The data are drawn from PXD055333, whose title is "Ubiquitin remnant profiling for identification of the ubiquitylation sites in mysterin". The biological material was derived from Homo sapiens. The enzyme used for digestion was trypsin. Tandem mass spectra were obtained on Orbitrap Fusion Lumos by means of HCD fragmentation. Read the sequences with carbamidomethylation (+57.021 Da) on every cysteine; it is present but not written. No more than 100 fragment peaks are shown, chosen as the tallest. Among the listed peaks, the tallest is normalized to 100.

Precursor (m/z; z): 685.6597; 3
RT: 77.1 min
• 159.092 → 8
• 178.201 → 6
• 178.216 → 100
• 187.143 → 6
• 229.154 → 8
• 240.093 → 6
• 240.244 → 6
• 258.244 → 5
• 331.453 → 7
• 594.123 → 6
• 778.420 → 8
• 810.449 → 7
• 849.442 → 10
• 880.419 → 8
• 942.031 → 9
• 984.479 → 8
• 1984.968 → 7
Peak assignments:
  778.42 y6
  849.44 y7
Sequence: M[Oxidation]GQFYYSAK[GG]AFDVLER [tentative, 60%]
Neutral mass: 2053.957 Da